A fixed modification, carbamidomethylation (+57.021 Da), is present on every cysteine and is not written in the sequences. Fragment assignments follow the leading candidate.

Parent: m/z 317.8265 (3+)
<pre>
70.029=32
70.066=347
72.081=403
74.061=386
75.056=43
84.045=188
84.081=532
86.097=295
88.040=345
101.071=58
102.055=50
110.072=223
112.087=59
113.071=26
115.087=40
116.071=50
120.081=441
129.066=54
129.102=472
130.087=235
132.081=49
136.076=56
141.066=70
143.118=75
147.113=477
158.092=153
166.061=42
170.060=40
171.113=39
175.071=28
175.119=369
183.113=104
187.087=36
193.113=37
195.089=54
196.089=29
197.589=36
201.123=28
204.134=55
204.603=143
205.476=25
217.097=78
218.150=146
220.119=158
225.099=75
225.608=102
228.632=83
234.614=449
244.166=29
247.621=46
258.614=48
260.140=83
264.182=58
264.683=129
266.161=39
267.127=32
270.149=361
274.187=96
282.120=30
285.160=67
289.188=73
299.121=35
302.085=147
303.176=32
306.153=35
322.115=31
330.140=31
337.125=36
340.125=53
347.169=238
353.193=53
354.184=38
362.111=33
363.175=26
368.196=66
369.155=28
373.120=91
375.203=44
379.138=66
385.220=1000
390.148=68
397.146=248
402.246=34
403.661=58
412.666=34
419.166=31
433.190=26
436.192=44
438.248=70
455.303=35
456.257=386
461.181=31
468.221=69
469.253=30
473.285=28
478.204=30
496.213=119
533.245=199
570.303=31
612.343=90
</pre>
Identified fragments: y1 = 175.119; y2 = 274.187; y3 = 385.220; y3²⁺ = 193.113; y4 = 456.257; y4²⁺ = 228.632; y6 = 612.343; y7²⁺ = 375.203; b3 = 340.125; b4 = 397.146; b5 = 496.213; y1-NH3 = 158.092; y3-NH3 = 368.196; y4-H2O = 438.248; y4-NH3²⁺ = 220.119; b3-H2O = 322.115; b4-H2O = 379.138; b5-H2O = 478.204; a1 = 88.040; a2 = 175.071; a4 = 369.155; a5 = 468.221; int. SHG = 282.120; immonium V = 72.081; immonium H = 110.072; immonium R-NH3 = 112.087
Suggested sequence: DSHGVAQ(-nh3)VR - 0.75

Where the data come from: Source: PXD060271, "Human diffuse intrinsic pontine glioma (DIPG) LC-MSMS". Sample organism: Homo sapiens. The protease used was trypsin. MS instrument: Q Exactive HF | fragmentation: HCD.